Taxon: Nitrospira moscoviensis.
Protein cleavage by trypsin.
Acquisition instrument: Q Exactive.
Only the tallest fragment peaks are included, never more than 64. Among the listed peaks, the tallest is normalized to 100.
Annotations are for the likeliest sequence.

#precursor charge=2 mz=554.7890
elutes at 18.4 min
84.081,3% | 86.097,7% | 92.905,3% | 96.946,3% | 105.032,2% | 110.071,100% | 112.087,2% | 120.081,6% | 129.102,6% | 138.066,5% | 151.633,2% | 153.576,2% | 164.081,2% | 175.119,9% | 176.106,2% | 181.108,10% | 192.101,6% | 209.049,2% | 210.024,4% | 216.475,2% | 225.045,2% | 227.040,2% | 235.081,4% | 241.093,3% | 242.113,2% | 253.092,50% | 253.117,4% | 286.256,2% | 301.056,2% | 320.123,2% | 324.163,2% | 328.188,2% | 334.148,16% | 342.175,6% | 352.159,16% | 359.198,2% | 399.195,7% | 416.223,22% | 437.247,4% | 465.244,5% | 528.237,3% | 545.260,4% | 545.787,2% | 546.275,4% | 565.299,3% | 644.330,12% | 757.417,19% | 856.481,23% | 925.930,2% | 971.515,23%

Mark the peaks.
175.119 → y1
359.198 → y3
416.223 → y4
545.260 → y5
644.330 → y6
757.417 → y7
856.481 → y8
971.515 → y9
253.092 → b2
352.159 → b3
465.244 → b4
342.175 → y3-NH3
399.195 → y4-NH3
528.237 → y5-NH3
235.081 → b2-H2O
334.148 → b3-H2O
324.163 → a3
437.247 → a4
545.787 → precursor-H2O++
546.275 → precursor-NH3++
242.113 → int(GPS)
86.097 → immonium L/I
110.071 → immonium H
112.087 → immonium R-NH3

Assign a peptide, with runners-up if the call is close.
HDVIVEGPSR - 99%

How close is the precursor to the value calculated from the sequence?
Compared with the calculated m/z (554.7909), the error amounts to -3.4 ppm.

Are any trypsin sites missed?
The peptide contains none.